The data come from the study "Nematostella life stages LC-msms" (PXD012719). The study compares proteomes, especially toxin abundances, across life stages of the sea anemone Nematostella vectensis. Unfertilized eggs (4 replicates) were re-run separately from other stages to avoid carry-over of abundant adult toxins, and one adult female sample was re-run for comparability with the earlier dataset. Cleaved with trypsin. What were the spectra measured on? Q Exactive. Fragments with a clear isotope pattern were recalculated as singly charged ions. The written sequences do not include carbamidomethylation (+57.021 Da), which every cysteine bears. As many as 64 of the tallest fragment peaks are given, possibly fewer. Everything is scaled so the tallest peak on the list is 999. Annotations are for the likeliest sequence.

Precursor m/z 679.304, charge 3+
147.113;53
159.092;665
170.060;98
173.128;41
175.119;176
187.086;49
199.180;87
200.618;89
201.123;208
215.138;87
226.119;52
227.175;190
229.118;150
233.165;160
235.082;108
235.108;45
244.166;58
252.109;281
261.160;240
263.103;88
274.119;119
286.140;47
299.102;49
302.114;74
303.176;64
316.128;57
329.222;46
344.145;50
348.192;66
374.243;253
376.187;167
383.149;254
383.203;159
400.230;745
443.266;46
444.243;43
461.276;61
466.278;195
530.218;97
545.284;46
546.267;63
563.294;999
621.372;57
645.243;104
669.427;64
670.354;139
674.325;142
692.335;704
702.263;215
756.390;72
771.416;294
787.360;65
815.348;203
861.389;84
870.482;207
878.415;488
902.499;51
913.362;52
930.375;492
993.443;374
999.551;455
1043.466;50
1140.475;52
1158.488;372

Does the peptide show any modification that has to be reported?
No reportable modification.

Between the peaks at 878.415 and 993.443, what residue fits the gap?
Here the gap is 115.028, a match for aspartate (D) with its residue mass of 115.027.

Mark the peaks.
159.092 (imm W) | 175.119 (y1) | 200.618 (y4^2) | 201.123 (int(LD-CO)) | 226.119 (int(PGA)) | 229.118 (int(LD)) | 235.082 (b2-NH3) | 235.108 (int(FD-CO)) | 252.109 (b2) | 263.103 (int(FD)) | 274.119 (int(DW-CO)) | 286.140 (int(DGL)) | 302.114 (int(DW)) | 303.176 (y3) | 316.128 (int(WE)) | 344.145 (int(DLD)) | 383.149 (b3) | 383.203 (y4-NH3) | 400.230 (y4) | 530.218 (b4) | 546.267 (y5-NH3) | 563.294 (y5) | 645.243 (b5) | 674.325 (y6-H2O) | 692.335 (y6) | 702.263 (b6) | 787.360 (a7) | 815.348 (b7) | 861.389 (y7-NH3) | 878.415 (y7) | 930.375 (b8) | 993.443 (y8) | 1043.466 (b9) | 1140.475 (b10-H2O) | 1158.488 (b10)

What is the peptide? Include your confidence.
NHMFDGLDLDWEYPGAR
Posterior probability: 99%
Alternative assignments: nothing close

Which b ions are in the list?
b2, b3, b4, b5, b6, b7, b8, b9 and b10.

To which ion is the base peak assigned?
m/z 563.294, ion y5, the last 5 residues (YPGAR), charge 1+.

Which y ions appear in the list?
y1, y3, y4, y5, y6, y7 and y8.

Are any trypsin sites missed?
None.